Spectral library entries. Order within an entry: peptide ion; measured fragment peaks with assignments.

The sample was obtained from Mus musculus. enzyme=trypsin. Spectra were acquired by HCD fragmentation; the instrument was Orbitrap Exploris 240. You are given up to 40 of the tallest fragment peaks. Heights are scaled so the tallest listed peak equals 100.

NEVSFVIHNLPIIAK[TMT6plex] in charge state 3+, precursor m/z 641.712
110.071 | 37 = Imm-H
120.081 | 29 = Imm-F
136.076 | 8
157.060 | 8
171.076 | 11
181.061 | 9
183.149 | 25 = int. LP-CO
185.055 | 8
199.071 | 15
211.144 | 17 = int. LP
216.098 | 54 = a_2
226.082 | 18 = b_2-H2O
230.170 | 20 = intact tag
235.107 | 13 = int. SF
244.092 | 60 = b_2
251.150 | 9 = int. IH
252.109 | 20 = int. HN
284.123 | 6
316.165 | 7 = int. VSF-H2O
334.176 | 18 = int. VSF
343.161 | 19 = b_3
347.182 | 10
365.193 | 22 = int. IHN
376.275 | 45 = y_1
447.312 | 84 = y_2
482.774 | 8
556.311 | 6
560.396 | 80 = y_3
567.862 | 6 = y_8++
571.370 | 11
584.319 | 7
673.480 | 17 = y_4
698.361 | 18
770.533 | 100 = y_5
797.429 | 11
811.445 | 10
883.617 | 16 = y_6
997.659 | 16 = y_7
1040.513 | 10 = b_9
1134.717 | 10 = y_8
Reliability: 99%

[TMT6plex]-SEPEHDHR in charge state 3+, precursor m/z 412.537
110.071 | 100 = Imm-H
112.087 | 8 = Imm-R-NH3
136.062 | 4
136.076 | 3
156.077 | 3
166.113 | 20
175.119 | 38 = y_1
225.098 | 4 = int. HD-CO
230.170 | 6 = intact tag
253.093 | 6 = int. HD
282.166 | 4
282.636 | 9 = y_4++
296.164 | 7
312.178 | 34 = y_2
314.194 | 6
317.203 | 20 = b_1
331.220 | 6
339.679 | 6
380.219 | 8
383.699 | 4
386.883 | 6
406.893 | 7
407.223 | 11
418.250 | 7 = a_2
426.267 | 9
427.204 | 8 = y_3
429.220 | 4
446.245 | 40 = b_2
454.261 | 29
539.779 | 4
541.284 | 4
564.265 | 7 = y_4
586.331 | 6
628.350 | 4
629.337 | 15
644.344 | 6 = a_4
646.367 | 3
672.340 | 11 = b_4
766.399 | 4
790.363 | 4 = y_6
Reliability: 99%

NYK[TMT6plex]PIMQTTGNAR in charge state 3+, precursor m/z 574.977
110.071 | 7
136.076 | 19 = Imm-Y
146.060 | 5
175.119 | 14 = y_1
183.149 | 44 = int. PI-CO
210.025 | 15
211.009 | 22
211.144 | 17 = int. PI
230.170 | 100 = intact tag
250.118 | 28 = a_2
261.087 | 16 = b_2-NH3
278.113 | 10 = b_2
303.223 | 6
313.243 | 10
318.189 | 14 = b_3++
330.270 | 15
331.218 | 11
376.275 | 9
386.260 | 8
410.742 | 10
417.220 | 9 = y_4
470.292 | 15
495.275 | 7
518.267 | 18 = y_5
521.328 | 10 = int. YK[TMT6plex]
549.323 | 8
607.376 | 14 = a_3
618.343 | 7 = b_3-NH3
619.315 | 35 = y_6
635.371 | 41 = b_3
646.375 | 10
723.412 | 12 = y_11++
730.347 | 11 = y_7-NH3
747.373 | 35 = y_7
819.469 | 6
820.476 | 18
861.387 | 7 = y_8-NH3
878.414 | 51 = y_8
991.499 | 12 = y_9
1088.551 | 32 = y_10
Reliability: 99%

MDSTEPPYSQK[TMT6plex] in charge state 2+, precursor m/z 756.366
136.075 | 8 = Imm-Y
171.076 | 7
195.112 | 3 = int. PP
213.086 | 3 = int. TE-H2O
219.079 | 5 = a_2
230.169 | 9 = intact tag
231.097 | 4 = int. TE
233.128 | 12 = int. PY-CO
247.074 | 21 = b_2
261.123 | 7 = int. PY
268.092 | 8
286.103 | 5
300.118 | 5
316.095 | 6 = b_3-H2O
334.106 | 5 = b_3
348.155 | 3 = int. PYS
358.107 | 3
358.175 | 5 = int. PPY
376.275 | 18 = y_1
397.135 | 3
399.132 | 9
415.145 | 3
417.143 | 7 = b_4-H2O
417.239 | 5 = y_5-H2O++
426.244 | 29 = y_5++
445.207 | 2 = int. PPYS
474.269 | 3
474.770 | 100 = y_6++
487.307 | 3 = y_2-NH3
504.333 | 15 = y_2
591.280 | 4
591.366 | 46 = y_3
754.428 | 25 = y_4
790.406 | 4
794.414 | 3
851.481 | 52 = y_5
930.523 | 4 = y_6-H2O
947.531 | 3
948.534 | 81 = y_6
1059.565 | 4 = y_7-H2O
Reliability: 99%